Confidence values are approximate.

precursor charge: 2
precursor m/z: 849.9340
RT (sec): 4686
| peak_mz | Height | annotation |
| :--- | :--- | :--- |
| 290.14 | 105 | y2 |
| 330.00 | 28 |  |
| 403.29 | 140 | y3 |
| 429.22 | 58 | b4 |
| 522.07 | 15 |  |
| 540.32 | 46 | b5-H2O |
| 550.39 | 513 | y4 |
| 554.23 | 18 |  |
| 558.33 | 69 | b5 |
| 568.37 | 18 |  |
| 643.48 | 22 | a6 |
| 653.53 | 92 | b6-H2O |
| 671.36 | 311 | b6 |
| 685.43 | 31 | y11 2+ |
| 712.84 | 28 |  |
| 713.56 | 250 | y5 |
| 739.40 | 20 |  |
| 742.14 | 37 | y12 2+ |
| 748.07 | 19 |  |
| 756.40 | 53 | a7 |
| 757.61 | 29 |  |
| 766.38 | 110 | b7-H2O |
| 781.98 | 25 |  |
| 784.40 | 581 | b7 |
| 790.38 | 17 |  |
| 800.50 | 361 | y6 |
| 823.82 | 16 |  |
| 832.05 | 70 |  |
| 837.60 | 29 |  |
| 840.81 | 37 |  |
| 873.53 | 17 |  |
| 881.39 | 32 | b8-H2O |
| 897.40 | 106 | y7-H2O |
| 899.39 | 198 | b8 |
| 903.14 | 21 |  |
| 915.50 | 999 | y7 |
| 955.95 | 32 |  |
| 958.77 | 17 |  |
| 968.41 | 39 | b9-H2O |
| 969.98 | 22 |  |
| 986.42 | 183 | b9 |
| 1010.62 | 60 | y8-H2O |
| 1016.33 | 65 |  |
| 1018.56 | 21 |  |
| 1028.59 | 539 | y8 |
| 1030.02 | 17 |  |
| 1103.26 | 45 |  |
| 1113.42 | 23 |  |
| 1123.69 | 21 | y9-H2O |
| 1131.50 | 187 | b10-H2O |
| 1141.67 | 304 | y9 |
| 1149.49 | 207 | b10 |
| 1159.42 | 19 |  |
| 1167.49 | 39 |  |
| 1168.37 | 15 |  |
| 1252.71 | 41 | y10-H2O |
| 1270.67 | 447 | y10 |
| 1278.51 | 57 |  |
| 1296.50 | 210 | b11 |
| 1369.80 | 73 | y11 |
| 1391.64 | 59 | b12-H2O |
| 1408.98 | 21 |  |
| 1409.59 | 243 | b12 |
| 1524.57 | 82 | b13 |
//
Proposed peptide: TDLVELIDSYFLDR
Reliability: confident, 99%
Mods: none
Theoretical neutral mass: 1697.8512 Da
Explained intensity: 90%
Cleavages seen: 12 of 13
Neutral mass: 1697.853 Da
Stretches of unproven order: T1-D2

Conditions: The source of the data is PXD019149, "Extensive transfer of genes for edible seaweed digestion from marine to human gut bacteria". The biological material was derived from Bacteroides thetaiotaomicron. Experimental condition: strain: 3731. Protein cleavage by trypsin. Recorded with CID fragmentation (instrument: LTQ Orbitrap Classic). Expect fragment mass errors of up to 0.5 m/z.